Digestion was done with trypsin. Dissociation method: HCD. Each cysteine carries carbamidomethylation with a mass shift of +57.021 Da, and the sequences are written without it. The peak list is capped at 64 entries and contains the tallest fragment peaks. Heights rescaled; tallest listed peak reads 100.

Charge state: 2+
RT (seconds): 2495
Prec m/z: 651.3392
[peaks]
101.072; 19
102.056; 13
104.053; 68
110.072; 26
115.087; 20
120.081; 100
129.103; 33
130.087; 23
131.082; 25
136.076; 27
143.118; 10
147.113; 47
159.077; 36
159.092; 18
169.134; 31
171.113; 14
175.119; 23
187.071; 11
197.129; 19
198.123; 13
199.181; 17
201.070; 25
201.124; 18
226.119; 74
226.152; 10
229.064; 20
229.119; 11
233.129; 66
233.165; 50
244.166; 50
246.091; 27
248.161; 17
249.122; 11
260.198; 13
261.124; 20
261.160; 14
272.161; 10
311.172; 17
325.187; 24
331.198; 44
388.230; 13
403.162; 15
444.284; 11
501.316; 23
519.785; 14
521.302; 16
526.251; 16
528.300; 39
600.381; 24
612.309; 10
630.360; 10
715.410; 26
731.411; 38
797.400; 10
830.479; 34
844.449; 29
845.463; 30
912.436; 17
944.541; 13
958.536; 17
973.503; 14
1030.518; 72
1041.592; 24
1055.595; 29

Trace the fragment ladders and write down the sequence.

Since the precursor at m/z 651.3392 has charge 2+, its neutral mass is 1300.664 Da.

y ladder, starting at 19.018 for water plus a proton, read from the C-terminus:
y1 175.119: +156.101 = R
y3 388.230: +213.111 = a gap that fits G + R, or N + V (order open)
y4 501.316: +113.086 = L/I
y5 600.381: +99.065 = V
y6 715.410: +115.029 = D
y7 844.449: +129.039 = E
y8 973.503: +129.054 = E
y9 1030.518: +57.015 = G
Intact peptide (MH+) less the final y ion: 271.15 = unidentified residues

Reading from the N-terminal end, the b series starts at a proton (1.007):
b2 159.077: +158.070 = a gap that fits A + S, or G + T (order open)
b3 272.161: +113.084 = L/I

From these steps alone: {158.070}LGEEDVL{213.111}R. L stands for leucine or isoleucine, which have the same mass.

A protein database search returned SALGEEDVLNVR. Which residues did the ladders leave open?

Gap 158.070 -> SA (158.069)
Gap 213.111 -> NV (213.111)
The peptide's calculated mass is 1300.662 Da.

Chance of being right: 0.99
Labelled peaks: y9 (1030.518); a3 (244.166); b2 (159.077); y7 (844.449); y6 (715.410); a2 (131.082); y5 (600.381); y1 (175.119); y4 (501.316); b4-H2O (311.172); y8 (973.503); immonium E (102.056); y3 (388.230); b3 (272.161)
Probably mixed in: MNPQVTWISPK (2+), giving y1 (147.113); b2 (246.091); y3 (331.198); y4 (444.284); y5 (630.360); y6 (731.411); y7 (830.479); y8 (958.536); y9 (1055.595)